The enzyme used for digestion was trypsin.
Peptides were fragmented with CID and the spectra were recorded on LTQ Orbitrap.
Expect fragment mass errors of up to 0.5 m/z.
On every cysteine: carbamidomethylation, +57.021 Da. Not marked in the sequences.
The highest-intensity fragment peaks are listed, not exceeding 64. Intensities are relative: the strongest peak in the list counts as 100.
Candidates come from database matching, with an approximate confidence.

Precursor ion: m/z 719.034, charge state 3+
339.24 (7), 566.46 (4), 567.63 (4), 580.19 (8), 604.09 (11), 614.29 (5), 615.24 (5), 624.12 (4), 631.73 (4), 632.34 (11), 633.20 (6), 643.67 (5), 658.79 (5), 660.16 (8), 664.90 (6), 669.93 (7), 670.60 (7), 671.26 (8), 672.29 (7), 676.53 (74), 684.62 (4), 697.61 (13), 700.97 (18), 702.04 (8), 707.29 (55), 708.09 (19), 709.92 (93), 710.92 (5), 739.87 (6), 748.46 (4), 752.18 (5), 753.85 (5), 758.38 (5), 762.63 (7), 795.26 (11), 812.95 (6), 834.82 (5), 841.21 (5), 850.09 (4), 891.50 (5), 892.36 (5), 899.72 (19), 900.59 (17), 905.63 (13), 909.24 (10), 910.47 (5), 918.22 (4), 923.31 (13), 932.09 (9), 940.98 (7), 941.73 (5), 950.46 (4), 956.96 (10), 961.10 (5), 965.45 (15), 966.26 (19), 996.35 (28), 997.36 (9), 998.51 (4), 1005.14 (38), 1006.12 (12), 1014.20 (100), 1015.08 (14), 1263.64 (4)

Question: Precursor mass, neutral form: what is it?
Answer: Computed: 2154.080 Da. Method: (m/z − 1.00728) × 3.

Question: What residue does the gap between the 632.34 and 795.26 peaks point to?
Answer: Taking the difference yields 162.92, in agreement with tyrosine (Y), residue mass 163.06.

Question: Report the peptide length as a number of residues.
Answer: Length: 19 residues.

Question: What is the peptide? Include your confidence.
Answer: KPMMTAKEEISNYTGKAQK
Assignment confidence: high, 99%

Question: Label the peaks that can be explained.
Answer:
b10++: 580.19
b16+++: 604.09
y6-H2O: 614.29
y6: 632.34
y6 isotope: 633.20
b6: 660.16
y18+++: 676.53
y13++: 748.46
y7: 795.26
b14++: 812.95
b15++: 841.21
y8-NH3: 892.36
y16++: 899.72
b16++: 905.63
y8: 909.24
b17-H2O++: 932.09
b17++: 940.98
y17-NH3++ or y17-H2O++: 956.96
y17++: 965.45
y9: 996.35
y9 isotope: 997.36
b18++: 1005.14
y18++: 1014.20

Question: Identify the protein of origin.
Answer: Aldehyde-alcohol dehydrogenase (C8U37_1337, A0A2T5I843), residues 12 to 30.

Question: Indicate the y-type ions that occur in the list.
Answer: y6, y7, y8, y9, y13, y16, y17 and y18.

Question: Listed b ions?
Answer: b6, b10, b14, b15, b16, b17 and b18.